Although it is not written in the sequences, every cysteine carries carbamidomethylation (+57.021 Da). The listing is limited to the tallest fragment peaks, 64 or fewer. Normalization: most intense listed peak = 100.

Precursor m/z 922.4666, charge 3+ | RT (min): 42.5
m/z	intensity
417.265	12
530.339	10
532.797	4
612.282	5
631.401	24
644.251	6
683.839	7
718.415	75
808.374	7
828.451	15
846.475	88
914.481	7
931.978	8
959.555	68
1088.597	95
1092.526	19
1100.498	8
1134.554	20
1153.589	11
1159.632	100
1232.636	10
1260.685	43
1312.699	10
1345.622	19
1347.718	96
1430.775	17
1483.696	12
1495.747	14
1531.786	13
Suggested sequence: SLVFNGNGNGPLTM[Oxidation]STAELQSTLELR
Assignment confidence: 90%
Mods: oxidation on M14; Chemical formula: C117H193N33O42S; Calculated mass: 2764.3702 Da; Precursor error: +2.8 ppm; Bond coverage: 9 of 25; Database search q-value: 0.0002; Neutral mass: 2764.378 Da
Fragment annotation:
530.339  y4
718.415  y6
828.451  y7-H2O
846.475  y7
931.978  y17²⁺
959.555  y8
1088.597  y9
1159.632  y10
1260.685  y11
1347.718  y12

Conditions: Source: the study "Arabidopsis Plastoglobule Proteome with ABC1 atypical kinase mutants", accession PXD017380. The sample material stems from Arabidopsis thaliana. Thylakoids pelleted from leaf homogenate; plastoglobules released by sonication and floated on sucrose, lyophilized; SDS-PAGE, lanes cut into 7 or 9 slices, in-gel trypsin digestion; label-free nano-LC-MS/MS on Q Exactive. Conditions of this sample: strain: Col-0; time: 2.5 weeks growth; medium: soil, 16 hour photoperiod. The enzyme used for digestion was trypsin. Measured on Q Exactive.